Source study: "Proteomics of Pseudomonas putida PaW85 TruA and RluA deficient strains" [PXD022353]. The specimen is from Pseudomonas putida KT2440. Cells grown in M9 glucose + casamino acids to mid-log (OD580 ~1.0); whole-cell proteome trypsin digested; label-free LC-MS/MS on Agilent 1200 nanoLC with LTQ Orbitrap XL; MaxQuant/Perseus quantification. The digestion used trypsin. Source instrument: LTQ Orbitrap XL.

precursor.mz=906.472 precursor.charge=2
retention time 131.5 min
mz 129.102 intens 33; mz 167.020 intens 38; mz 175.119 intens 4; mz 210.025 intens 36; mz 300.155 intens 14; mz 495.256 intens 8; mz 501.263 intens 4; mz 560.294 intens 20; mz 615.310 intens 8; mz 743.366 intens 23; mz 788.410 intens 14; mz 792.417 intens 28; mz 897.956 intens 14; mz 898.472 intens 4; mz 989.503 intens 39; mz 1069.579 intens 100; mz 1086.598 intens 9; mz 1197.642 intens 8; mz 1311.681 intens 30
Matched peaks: y1 +R (175.119), y4 +AQW (560.294), y6 +LD (788.410), y9 +PAI (1069.579), y10 +Q (1197.642), y11 +N (1311.681), y14++ +SGK (792.417), b5 (501.263), b6 +N (615.310), b7 +Q (743.366), parent-NH3++ (897.956), LDA internal (300.155)
Matches:
* LDSGKNQPAILDAQWR	90%
Modified residues: none
Formula: C79H126N24O25
Theoretical neutral mass: 1810.9326 Da
Intensity explained: 61%
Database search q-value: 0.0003
Protein match: ABC-type transport auxiliary lipoprotein component domain-containing protein (PP_4911, Q88DB6)
Measured neutral mass: 1810.929 Da
Residues the ladder does not order: L1-D2, S3-K5, P8-I10, L11-D12, A13-W15